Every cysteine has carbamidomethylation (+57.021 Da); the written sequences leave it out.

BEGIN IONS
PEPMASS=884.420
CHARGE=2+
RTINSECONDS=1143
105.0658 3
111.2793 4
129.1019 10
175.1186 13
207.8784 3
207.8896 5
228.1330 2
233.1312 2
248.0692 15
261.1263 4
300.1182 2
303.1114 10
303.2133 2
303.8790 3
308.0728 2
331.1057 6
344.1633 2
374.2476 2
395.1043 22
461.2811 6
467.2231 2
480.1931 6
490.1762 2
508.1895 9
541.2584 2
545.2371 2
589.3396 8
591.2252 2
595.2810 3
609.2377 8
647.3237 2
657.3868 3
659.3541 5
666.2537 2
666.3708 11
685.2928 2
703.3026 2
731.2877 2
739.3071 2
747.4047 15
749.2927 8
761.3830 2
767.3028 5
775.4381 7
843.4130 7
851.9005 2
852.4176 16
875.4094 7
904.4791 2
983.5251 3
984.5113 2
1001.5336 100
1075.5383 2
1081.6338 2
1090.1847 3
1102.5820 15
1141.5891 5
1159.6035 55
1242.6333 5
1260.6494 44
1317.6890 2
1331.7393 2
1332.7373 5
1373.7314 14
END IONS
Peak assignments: 175.12 is y1 +R | 303.21 is y2 +K | 374.25 is y3 +A | 461.28 is y4 +S | 589.34 is y5 +Q | 775.44 is y7 +SV | 904.48 is y8 +E | 1001.53 is y9 +P | 1102.58 is y10 +T | 1159.60 is y11 +G | 1260.65 is y12 +T | 1373.73 is y13 +L | 248.07 is b2 +SC | 395.10 is b3 +M[Oxidation] | 508.19 is b4 +L | 609.24 is b5 +T | 666.25 is b6 +G | 767.30 is b7 +T | 983.53 is y9-H2O | 984.51 is y9-NH3 | 1141.59 is y11-H2O | 1242.63 is y12-H2O | 331.11 is b3-CH4SO | 490.18 is b4-H2O | 545.24 is b5-CH4SO | 591.23 is b5-H2O | 703.30 is b7-CH4SO | 749.29 is b7-H2O | 480.19 is a4 | 739.31 is a7 | 852.42 is precursor-CH4SO++ | 875.41 is precursor-H2O++ | 228.13 is int(VQ) | 233.13 is int(M[Oxidation]L-CO) | 261.13 is int(M[Oxidation]L) | 308.07 is int(CM[Oxidation]) | 541.26 is int(PESVQ)
Putative IDs: {"SCM[Oxidation]LTGTPESVQSAKR": 0.99}
Modifications: oxidation on M3
Chemical formula: C70H122N22O27S2
Monoisotopic mass: 1766.8291 Da
Intensity explained: 79%
Bond coverage: 13 of 15
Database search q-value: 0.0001
Protein: Far upstream element-binding protein 1 (FUBP1, Q96AE4)
Observed mass: 1766.825 Da

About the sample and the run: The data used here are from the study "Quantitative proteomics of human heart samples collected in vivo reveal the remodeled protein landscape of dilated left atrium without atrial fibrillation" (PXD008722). The biological source of the sample is Homo sapiens. Experimental condition: material: right atrium biopsy; clinical group: mitral valve regurgitation; fraction: 12. Proteins were subjected to digestion with trypsin. MS2 spectra: HCD, acquired on Q Exactive.